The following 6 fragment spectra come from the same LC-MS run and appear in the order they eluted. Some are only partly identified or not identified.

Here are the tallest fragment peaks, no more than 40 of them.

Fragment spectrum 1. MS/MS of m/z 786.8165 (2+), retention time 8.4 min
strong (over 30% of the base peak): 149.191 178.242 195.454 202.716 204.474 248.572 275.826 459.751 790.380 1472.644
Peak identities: no assignments
Best hit: unidentified

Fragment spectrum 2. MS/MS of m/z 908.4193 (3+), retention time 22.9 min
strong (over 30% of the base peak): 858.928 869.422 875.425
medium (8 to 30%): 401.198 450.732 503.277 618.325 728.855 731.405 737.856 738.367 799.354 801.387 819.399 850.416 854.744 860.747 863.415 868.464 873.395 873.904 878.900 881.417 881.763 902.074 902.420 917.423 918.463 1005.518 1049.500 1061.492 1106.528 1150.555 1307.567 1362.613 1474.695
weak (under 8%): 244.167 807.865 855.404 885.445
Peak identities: no assignments
Best hit: no peptide assigned

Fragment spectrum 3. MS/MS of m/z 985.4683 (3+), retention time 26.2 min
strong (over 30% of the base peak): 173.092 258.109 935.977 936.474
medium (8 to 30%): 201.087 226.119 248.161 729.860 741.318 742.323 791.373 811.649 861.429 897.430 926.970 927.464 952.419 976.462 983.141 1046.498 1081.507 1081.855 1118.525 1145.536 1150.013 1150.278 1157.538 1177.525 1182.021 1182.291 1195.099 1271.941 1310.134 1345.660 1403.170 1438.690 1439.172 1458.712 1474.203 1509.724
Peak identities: no assignments
Best hit: no peptide assigned

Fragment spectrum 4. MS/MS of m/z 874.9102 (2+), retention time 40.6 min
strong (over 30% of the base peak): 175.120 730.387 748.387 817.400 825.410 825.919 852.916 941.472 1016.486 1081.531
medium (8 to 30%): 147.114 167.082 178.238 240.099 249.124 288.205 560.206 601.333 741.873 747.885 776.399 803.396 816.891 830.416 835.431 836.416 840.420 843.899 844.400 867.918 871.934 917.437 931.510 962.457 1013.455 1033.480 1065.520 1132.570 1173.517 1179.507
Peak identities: no assignments
Best hit: none found

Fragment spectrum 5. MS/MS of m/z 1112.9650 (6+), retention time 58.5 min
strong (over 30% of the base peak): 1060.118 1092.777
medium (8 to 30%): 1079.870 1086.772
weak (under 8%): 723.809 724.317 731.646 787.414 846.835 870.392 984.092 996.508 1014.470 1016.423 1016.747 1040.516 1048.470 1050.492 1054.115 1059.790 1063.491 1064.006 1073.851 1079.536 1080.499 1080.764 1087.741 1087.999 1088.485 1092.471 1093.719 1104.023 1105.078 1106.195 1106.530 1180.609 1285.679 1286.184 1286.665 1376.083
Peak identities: no assignments
Best hit: not identified

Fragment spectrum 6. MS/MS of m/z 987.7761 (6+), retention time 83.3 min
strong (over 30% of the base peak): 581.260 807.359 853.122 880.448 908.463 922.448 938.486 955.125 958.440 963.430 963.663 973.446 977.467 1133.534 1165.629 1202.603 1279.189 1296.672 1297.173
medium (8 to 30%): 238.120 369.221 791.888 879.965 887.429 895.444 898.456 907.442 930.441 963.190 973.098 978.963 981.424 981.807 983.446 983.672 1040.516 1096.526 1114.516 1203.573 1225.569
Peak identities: no assignments
Best hit: unknown

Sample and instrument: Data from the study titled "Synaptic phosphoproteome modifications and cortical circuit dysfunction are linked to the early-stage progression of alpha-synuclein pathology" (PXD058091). Biological source: Mus musculus. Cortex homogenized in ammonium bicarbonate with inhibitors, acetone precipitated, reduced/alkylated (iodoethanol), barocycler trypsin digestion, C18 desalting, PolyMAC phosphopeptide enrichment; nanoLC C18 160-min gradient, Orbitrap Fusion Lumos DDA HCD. The sample: strain: C57; material: sensorimotor cortex homogenate; treatment: alpha-synuclein preformed fibrils; time: 3 months post-injection; extract: phosphopeptide enrichment (PolyMAC). The sample was digested using trypsin. Peptides were fragmented with HCD and the spectra were recorded on Orbitrap Fusion Lumos.